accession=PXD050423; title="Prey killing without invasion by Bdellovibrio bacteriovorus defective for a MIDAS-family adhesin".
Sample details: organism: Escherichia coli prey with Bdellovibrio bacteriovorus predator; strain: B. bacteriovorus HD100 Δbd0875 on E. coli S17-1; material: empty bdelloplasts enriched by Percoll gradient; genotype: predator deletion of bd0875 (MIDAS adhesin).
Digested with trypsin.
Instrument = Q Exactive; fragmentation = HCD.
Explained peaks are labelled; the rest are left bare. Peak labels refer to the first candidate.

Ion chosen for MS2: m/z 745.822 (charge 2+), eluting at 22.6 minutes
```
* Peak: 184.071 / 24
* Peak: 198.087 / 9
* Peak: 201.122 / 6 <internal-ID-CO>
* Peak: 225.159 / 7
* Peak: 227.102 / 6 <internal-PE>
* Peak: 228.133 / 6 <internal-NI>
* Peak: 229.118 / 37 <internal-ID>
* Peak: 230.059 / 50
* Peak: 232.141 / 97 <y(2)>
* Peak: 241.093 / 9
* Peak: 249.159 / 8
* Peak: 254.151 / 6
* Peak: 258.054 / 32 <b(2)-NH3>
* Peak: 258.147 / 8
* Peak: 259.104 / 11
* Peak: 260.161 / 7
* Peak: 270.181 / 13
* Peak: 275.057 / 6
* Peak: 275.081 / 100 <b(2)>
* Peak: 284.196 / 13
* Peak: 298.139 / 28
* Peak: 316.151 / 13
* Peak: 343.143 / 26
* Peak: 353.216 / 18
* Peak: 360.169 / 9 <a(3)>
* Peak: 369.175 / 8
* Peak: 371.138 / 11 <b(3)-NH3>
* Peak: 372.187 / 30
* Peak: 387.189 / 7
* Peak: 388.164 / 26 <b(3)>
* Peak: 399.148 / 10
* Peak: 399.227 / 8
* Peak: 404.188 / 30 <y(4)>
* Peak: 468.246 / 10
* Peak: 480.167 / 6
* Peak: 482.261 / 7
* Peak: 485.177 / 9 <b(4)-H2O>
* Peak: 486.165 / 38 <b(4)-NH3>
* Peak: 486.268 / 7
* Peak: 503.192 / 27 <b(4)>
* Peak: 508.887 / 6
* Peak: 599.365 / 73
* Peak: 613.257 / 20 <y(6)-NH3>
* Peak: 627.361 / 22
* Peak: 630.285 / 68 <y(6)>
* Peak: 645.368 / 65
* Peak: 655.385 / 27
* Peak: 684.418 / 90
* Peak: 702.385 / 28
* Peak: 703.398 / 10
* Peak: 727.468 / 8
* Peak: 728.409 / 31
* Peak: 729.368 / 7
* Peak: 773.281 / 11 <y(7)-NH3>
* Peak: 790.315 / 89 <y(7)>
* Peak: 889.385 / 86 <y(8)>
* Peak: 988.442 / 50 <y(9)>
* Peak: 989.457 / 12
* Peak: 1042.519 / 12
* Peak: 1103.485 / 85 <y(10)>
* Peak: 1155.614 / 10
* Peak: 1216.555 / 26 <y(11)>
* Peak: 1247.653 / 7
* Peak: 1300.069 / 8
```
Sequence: C[Carbamidomethyl]NIDVVC[Carbamidomethyl]PEGDGR [99%]
Modifications: carbamidomethylation on C1 and carbamidomethylation on C7
Monoisotopic mass: 1489.6290 Da
Explained intensity: 53%
Backbone bonds with an ion: 8 of 12
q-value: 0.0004
Observed mass: 1489.629 Da
Termini: one end was not made by the enzyme
Residues whose order the peaks leave open: C1-N2, P8-E9, G10-D11, G12-R13